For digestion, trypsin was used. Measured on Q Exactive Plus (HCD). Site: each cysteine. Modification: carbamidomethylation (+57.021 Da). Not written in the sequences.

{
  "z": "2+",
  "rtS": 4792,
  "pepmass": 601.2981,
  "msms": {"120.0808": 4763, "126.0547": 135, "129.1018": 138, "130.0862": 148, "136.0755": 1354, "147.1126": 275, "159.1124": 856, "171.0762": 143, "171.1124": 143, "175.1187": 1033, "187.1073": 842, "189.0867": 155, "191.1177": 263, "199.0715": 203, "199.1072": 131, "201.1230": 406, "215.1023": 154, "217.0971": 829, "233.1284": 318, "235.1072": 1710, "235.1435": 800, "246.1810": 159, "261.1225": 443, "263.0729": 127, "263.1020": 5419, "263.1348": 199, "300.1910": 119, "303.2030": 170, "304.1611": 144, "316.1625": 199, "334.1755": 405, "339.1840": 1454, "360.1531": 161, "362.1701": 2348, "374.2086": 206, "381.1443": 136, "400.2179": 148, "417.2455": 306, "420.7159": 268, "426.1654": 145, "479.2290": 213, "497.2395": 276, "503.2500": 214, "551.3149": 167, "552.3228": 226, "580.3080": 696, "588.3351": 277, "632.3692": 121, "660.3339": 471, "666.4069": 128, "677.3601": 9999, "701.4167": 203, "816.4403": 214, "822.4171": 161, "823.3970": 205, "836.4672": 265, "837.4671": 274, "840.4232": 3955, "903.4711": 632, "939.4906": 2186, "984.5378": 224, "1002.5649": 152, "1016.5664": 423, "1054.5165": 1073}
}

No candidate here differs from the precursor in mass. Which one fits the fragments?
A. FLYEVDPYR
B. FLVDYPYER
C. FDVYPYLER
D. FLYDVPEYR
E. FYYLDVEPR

Select C (FDVYPYLER). The matched b and y ions number 2 for A, 3 for B, 12 for C, 2 for D and 2 for E.

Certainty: 99%
Fragment matches: {"120.0808": "immonium F", "136.0755": "immonium Y", "175.1187": "y1", "187.1073": "int DV-CO", "215.1023": "int DV", "233.1284": "int YP-CO", "235.1072": "a2", "261.1225": "int YP", "263.1020": "b2", "304.1611": "y2", "334.1755": "a3", "339.1840": "y5^2+", "362.1701": "b3", "374.2086": "int PYL", "400.2179": "y3-NH3", "417.2455": "y3", "420.7159": "y6^2+", "503.2500": "int PYLE", "580.3080": "y4", "660.3339": "y5-NH3", "677.3601": "y5", "822.4171": "y6-H2O", "823.3970": "y6-NH3", "840.4232": "y6", "939.4906": "y7", "1054.5165": "y8"}